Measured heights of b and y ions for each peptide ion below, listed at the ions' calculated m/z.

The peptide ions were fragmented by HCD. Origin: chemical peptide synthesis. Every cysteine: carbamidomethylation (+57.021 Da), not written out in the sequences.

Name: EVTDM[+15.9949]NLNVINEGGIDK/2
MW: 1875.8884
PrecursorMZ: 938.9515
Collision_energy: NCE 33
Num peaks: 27
147.113 14 y1
229.118 24 b2
262.140 45 y2
330.166 3 b3
375.224 10 y3
432.245 20 y4
445.193 9 b4
489.267 67 y5
592.228 10 b5
618.309 38 y6
706.271 8 b6
716.859 2 y13++
732.352 100 y7
819.355 7 b7
824.896 1 y15++
845.436 92 y8
874.430 1 y16++
933.398 3 b8
944.505 40 y9
1032.467 6 b9
1058.548 78 y10
1145.551 1 b10
1171.632 21 y11
1285.675 21 y12
1432.710 3 y13
1547.737 4 y14
1648.785 3 y15

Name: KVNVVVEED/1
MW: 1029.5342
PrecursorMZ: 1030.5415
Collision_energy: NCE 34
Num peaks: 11
134.045 3 y1
228.171 13 b2
263.087 4 y2
342.214 24 b3
392.130 4 y3
441.282 86 b4
491.198 5 y4
540.350 100 b5
639.419 48 b6
768.461 24 b7
897.504 12 b8

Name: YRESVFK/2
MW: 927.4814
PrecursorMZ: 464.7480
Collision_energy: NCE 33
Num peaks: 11
147.113 79 y1
268.627 4 b4++
294.181 38 y2
318.161 2 b5++
320.172 6 b2
393.250 3 y3
449.214 4 b3
536.246 31 b4
609.324 4 y5
635.315 100 b5
782.383 63 b6

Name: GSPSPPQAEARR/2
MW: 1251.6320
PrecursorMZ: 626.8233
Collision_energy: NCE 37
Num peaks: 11
145.061 3 b2
175.119 24 y1
242.114 5 b3
402.257 5 y3
414.228 23 y7++
462.754 100 y8++
554.797 48 y10++
598.313 6 y11++
827.448 17 y7
924.501 22 y8
1078.528 5 b11

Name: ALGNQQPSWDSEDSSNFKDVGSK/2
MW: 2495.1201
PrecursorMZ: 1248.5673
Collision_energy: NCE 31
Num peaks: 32
147.113 8 y1
185.128 28 b2
234.145 15 y2
242.150 12 b3
291.166 74 y3
356.193 49 b4
390.235 71 y4
484.251 83 b5
505.262 64 y5
612.310 84 b6
633.357 43 y6
780.425 27 y7
796.395 5 b8
894.468 17 y8
942.916 53 y17++
981.500 24 y9
982.474 17 b9
1053.954 16 b19++
1068.532 71 y10
1070.974 6 y19++
1097.501 10 b10
1156.507 19 y21++
1183.559 26 y11
1184.533 25 b11
1312.602 10 y12
1313.576 10 b12
1399.634 52 y13
1514.661 37 y14
1515.635 26 b14
1700.740 9 y15
1787.772 12 y16
1884.825 100 y17

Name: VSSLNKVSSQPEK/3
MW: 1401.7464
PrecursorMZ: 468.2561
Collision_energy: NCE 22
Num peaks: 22
147.113 1 y1
187.108 17 b2
294.653 1 y5++
315.184 1 b6++
338.169 1 y6++
364.719 1 b7++
373.208 4 y3
387.703 1 y7++
408.235 1 b8++
451.751 1 y8++
501.267 1 y4
508.772 6 y9++
515.780 1 b10++
565.314 7 y10++
588.299 2 y5
608.830 91 y11++
629.362 3 b6
652.346 100 y12++
675.331 10 y6
728.430 1 b7
774.399 3 y7
902.494 1 y8

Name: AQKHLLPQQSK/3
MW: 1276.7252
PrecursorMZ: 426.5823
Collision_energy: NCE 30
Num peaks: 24
110.071 5 imm H
147.113 5 y1
200.103 8 b2
233.132 4 b4++
234.145 4 y2
289.674 11 b5++
294.161 36 y5++
328.198 3 b3
346.216 8 b6++
350.703 2 y6++
362.203 14 y3
407.245 1 y7++
458.772 1 b8++
465.257 11 b4
475.775 7 y8++
490.262 10 y4
539.822 5 y9++
578.341 34 b5
587.315 100 y5
603.851 1 y10++
691.425 8 b6
700.399 9 y6
813.483 4 y7
950.542 2 y8

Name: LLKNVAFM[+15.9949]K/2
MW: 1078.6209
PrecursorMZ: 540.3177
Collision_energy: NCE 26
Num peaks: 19
147.113 10 y1
227.175 21 b2
294.148 12 y2
355.270 3 b3
393.747 1 b7++
427.234 100 y7++
441.217 12 y3
467.265 1 b8++
469.313 10 b4
483.776 43 y8++
512.254 25 y4
568.382 11 b5
611.322 14 y5
639.419 6 b6
725.365 55 y6
786.487 6 b7
853.460 55 y7
933.523 5 b8
966.544 6 y8

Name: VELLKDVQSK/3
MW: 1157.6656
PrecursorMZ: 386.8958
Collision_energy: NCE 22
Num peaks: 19
147.113 1 y1
229.118 25 b2
234.145 3 y2
288.653 1 y5++
292.194 1 b5++
342.202 3 b3
349.708 1 b6++
352.701 8 y6++
362.203 2 y3
409.243 15 y7++
455.286 1 b4
461.272 4 y4
463.271 1 b8++
465.785 100 y8++
530.306 91 y9++
576.299 11 y5
698.408 1 b6
704.394 13 y6
817.478 4 y7

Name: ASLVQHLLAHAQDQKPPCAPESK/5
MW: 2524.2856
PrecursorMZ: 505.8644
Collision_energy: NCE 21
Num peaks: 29
147.113 4 y1
159.076 100 b2
234.145 54 y2
272.160 8 b3
318.677 2 b6++
371.229 4 b4
443.210 15 y8++
460.240 3 y4
485.901 7 y13+++
531.277 2 y5
531.588 4 y14+++
555.267 7 y15+++
571.287 8 y10++
628.801 7 y11++
630.656 16 y17+++
636.346 2 b6
665.679 2 b18+++
676.342 30 y18+++
689.358 12 b19+++
692.830 4 y12++
719.029 12 y19+++
728.348 6 y13++
749.430 1 b7
752.051 6 y20+++
756.900 2 b14++
764.723 2 b21+++
788.361 2 y7
796.878 1 y14++
885.413 4 y8

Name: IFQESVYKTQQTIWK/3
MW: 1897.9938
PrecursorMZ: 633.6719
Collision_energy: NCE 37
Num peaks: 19
147.113 37 y1
261.160 23 b2
333.192 100 y2
389.218 3 b3
446.276 11 y3
516.795 14 y8++
547.324 14 y4
598.327 11 y9++
647.861 4 y10++
675.382 11 y5
691.377 14 y11++
755.899 9 y12++
803.441 11 y6
893.462 3 y14++
904.489 60 y7
1032.584 32 y8
1195.647 37 y9
1381.747 8 y11
1510.790 3 y12

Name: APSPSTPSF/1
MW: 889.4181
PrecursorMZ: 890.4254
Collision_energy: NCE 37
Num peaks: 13
166.086 5 y1
169.097 30 b2
253.118 31 y2
256.129 31 b3
350.171 100 y3
353.182 9 b4
440.214 5 b5
451.219 17 y4
538.251 1 y5
541.262 4 b6
635.304 9 y6
722.336 1 y7
819.388 1 y8

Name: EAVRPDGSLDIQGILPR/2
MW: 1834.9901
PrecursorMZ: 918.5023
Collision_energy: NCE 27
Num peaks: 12
175.119 18 y1
272.172 18 y2
456.257 26 b4
668.336 100 b6
669.836 8 b13++
690.878 15 y13++
796.504 89 y7
853.981 39 y16++
1040.501 71 b10
1168.668 94 y11
1380.748 38 y13
1564.833 10 b15